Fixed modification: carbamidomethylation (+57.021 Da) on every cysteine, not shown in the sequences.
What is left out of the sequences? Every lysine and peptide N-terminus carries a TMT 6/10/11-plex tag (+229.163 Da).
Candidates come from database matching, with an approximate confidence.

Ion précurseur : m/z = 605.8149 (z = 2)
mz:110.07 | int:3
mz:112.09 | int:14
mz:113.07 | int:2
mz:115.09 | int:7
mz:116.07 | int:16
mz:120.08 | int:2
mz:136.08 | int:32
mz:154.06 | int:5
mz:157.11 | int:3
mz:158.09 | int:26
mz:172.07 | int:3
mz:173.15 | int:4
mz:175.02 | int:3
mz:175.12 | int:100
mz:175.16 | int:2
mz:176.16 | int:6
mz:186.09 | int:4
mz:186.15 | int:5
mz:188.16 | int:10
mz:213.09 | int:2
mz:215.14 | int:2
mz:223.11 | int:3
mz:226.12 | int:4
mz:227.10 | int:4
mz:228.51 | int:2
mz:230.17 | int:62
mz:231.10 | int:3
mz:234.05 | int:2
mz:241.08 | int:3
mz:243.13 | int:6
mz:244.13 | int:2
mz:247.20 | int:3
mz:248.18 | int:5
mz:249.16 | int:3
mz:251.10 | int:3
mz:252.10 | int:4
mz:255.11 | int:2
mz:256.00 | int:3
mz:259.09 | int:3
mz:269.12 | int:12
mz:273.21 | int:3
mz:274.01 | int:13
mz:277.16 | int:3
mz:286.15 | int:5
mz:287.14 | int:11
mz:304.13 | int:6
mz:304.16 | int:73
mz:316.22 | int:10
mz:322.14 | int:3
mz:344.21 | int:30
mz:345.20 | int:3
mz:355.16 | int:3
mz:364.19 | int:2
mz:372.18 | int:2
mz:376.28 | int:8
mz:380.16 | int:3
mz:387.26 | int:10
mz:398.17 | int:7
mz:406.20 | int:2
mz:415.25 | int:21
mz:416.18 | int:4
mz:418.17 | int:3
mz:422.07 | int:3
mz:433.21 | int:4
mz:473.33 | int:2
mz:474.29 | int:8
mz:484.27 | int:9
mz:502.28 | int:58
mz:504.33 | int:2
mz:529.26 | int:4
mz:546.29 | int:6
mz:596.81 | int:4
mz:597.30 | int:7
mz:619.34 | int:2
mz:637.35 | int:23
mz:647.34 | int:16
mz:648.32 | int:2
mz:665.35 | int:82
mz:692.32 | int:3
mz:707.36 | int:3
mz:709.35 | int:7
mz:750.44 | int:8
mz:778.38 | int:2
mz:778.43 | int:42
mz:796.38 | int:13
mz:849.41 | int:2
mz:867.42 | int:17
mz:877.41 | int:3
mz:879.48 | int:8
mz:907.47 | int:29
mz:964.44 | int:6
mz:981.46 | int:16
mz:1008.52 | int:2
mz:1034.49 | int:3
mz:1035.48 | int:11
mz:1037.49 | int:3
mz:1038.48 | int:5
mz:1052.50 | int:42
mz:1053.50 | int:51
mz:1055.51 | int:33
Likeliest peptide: NASYLEER
ID confidence: very high
Runners-up: none in contention
Mods: only the fixed ones
Calculated mass: 1209.6193 Da
Mass error: -3.3 ppm
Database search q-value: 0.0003
Protein: V-type proton ATPase subunit a, vacuolar isoform (VPH1, P32563)
Taxon: Saccharomyces cerevisiae
Observed mass: 1209.615 Da
Residues the ladder does not order: none
What each peak is:
mz,ion
175.12,y1
304.16,y2
433.21,y3
546.29,y4
709.35,y5
796.38,y6
867.42,y7
344.21,b1
415.25,b2
502.28,b3
665.35,b4
778.43,b5
907.47,b6
157.11,y1-H2O
158.09,y1-NH3
286.15,y2-H2O
287.14,y2-NH3
416.18,y3-NH3
529.26,y4-NH3
692.32,y5-NH3
778.38,y6-H2O
849.41,y7-H2O
484.27,b3-H2O
647.34,b4-H2O
648.32,b4-NH3
316.22,a1
387.26,a2
474.29,a3
637.35,a4
750.44,a5
879.48,a6
596.81,parent-H2O 2+
597.30,parent-NH3 2+
215.14,internal-LE-CO
223.11,internal-SY-CO
231.10,internal-EE-CO
241.08,internal-EE-H2O
243.13,internal-LE
249.16,internal-YL-CO
251.10,internal-SY
259.09,internal-EE
277.16,internal-YL
304.13,internal-ASY-H2O
322.14,internal-ASY
364.19,internal-SYL
372.18,internal-LEE
406.20,internal-YLE
112.09,Imm-R-NH3
136.08,Imm-Y
230.17,tag ion

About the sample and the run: The biological source of the sample is Saccharomyces cerevisiae. Recorded for this sample: strain: BY4743 (diploid); material: isolated nuclei. Proteins were cut into peptides with trypsin. Tandem mass spectra were obtained on Q Exactive.